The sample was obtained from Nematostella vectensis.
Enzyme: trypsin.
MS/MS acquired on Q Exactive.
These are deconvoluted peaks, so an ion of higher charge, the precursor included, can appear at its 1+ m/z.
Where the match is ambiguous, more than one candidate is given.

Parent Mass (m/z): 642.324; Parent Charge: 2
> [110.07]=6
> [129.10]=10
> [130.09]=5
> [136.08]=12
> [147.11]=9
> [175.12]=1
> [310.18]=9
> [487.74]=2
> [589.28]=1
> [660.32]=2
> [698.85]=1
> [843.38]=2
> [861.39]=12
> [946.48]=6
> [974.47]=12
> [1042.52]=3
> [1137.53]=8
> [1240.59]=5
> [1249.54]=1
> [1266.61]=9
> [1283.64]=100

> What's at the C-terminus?
Lysine [K].

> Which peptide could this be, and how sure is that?
RMETAASNLYK
Assignment confidence: confident, 99%
Lower-ranked matches: none close

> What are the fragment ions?
1283.64 [precursor], 136.08 [Y immonium], 974.47 [b9], 861.39 [b8], 129.10 [y1-H2O], 147.11 [y1], 310.18 [y2], 1137.53 [b10], 946.48 [a9], 130.09 [y1-NH3], 843.38 [b8-H2O], 487.74 [b9++], 660.32 [b6], 589.28 [b5]

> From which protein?
Pyruvate dehydrogenase E1 component subunit alpha (NEMVEDRAFT_v1g233533, A7SRY1), residues 76 to 86.

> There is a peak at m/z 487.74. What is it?
The peak at m/z 487.74 is the ion b9++, which here means the first 9 residues (RMETAASNL), charge 2+.

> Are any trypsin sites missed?
n = 1; after R1.